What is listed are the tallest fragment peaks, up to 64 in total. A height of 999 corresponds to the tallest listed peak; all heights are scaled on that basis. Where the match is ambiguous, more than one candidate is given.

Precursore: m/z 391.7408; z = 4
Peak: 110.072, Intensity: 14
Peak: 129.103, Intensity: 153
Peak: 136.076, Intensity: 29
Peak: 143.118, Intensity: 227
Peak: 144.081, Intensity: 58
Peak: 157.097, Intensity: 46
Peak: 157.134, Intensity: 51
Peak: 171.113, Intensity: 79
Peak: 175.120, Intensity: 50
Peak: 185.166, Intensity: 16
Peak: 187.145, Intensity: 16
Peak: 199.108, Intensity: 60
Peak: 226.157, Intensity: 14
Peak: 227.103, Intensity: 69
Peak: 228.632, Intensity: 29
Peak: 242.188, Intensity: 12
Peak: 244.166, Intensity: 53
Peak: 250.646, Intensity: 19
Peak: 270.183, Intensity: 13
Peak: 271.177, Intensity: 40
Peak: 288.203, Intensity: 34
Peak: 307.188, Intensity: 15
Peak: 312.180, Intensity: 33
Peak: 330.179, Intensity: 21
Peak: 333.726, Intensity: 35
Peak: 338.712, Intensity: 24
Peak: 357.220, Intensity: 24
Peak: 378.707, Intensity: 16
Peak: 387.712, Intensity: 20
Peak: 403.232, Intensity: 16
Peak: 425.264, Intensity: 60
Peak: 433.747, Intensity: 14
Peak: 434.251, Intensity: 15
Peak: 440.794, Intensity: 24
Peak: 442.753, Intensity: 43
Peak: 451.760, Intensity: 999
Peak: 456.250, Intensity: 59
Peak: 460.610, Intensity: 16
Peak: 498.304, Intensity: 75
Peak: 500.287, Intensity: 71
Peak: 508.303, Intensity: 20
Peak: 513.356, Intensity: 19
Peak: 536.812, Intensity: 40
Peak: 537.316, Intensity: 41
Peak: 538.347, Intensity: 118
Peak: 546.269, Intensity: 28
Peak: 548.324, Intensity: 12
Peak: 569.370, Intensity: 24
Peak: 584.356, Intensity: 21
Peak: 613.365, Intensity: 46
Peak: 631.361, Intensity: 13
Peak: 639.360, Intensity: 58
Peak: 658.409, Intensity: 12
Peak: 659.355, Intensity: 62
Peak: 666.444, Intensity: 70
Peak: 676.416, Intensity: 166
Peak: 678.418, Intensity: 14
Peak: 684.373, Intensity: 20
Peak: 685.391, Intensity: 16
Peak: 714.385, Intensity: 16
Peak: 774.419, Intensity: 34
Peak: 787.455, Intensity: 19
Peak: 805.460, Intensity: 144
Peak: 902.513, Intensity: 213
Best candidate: AIRDIDTLKLLHR
Certainty: 99%
Could also be: none
Modifications: none; Elemental formula: C69H122N22O19; Error: +5.4 ppm; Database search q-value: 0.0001; Observed mass: 1562.934 Da
Ions assigned: 538.347 -> y4+ | 498.304 -> y8++ | 666.444 -> y5+ | 425.264 -> y3+ | 157.134 -> a2+ | 175.120 -> y1+ | 333.726 -> y5++ | 312.180 -> y2+ | 228.632 -> b4++ | 440.794 -> y7++ | 684.373 -> b6+ | 460.610 -> y11+++ | 110.072 -> immonium H
Apparently also in the isolation window: VGIPEYRLPK (3+, m/z 391.23): 157.097 -> b2+ | 244.166 -> y2+ | 270.183 -> b3+ | 513.356 -> y4+ | 676.416 -> y5+ | 805.460 -> y6+ | 902.513 -> y7+

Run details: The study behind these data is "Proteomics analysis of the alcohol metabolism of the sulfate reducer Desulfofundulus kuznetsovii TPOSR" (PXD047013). The biological material was derived from Desulfofundulus sp. TPOSR. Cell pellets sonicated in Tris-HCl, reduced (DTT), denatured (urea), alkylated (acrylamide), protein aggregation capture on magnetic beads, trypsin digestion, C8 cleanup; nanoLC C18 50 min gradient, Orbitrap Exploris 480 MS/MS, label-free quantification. Conditions of this sample: strain: TPOSR (DSM 110707); genome: GCF_011393055.1; material: cells; treatment: lactate (20 mM) as electron donor; time: mid-exponential phase. Enzyme: trypsin. Peptides were fragmented with HCD and the spectra were recorded on Orbitrap Exploris 480.